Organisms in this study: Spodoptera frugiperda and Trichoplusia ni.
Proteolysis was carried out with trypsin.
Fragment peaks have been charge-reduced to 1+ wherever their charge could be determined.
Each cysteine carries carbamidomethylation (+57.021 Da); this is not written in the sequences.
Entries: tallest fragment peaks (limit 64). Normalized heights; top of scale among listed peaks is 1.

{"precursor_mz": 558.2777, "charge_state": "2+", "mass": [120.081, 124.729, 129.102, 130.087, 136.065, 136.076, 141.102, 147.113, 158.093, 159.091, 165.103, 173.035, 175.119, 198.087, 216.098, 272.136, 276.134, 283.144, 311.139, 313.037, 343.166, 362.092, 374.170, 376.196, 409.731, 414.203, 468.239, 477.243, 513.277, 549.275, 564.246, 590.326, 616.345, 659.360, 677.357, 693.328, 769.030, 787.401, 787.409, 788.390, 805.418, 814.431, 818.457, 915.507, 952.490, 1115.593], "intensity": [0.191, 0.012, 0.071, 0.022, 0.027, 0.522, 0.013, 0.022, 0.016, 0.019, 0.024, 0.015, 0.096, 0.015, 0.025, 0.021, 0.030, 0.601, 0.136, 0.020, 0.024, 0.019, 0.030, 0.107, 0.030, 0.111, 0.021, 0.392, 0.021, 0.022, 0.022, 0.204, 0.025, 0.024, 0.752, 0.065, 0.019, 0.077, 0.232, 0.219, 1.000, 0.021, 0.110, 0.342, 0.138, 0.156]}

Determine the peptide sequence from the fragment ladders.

The precursor is at m/z 558.2777, its charge is 2+, and its neutral mass is 1114.541 Da.

Stepping through the y ions from the C-terminus, beginning from water plus a proton (19.018):
y1 175.119: +156.101 = R
y3 376.196: +201.077 = a gap consistent with N + S
y4 477.243: +101.047 = T
y5 590.326: +113.083 = L/I
y6 677.357: +87.031 = S
y7 805.418: +128.061 = Q
y8 952.490: +147.072 = F
Step from the last y ion to MH+: 163.06 = Y

Reading, N- to C-terminus: YFQSLT(201.077 Da)R (unresolved stretches are given as masses). Each L may be isoleucine.

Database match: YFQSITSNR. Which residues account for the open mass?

- SN: calculated 201.075, observed 201.077
Total: 1114.541 Da calculated, 1114.541 Da from the precursor.

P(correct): 99%
Interpreted peaks:
m/z 805.418: y7
m/z 677.357: y6
m/z 283.144: a2
m/z 136.076: immonium Y
m/z 477.243: y4
m/z 787.409: y7-18
m/z 788.390: y7-17
m/z 590.326: y5
m/z 120.081: immonium F
m/z 952.490: y8
m/z 311.139: b2
m/z 376.196: y3
m/z 175.119: y1
m/z 276.134: int. FQ
m/z 216.098: int. QS
m/z 549.275: p-18^2
m/z 272.136: y2-17
m/z 158.093: y1-17
m/z 198.087: int. QS-18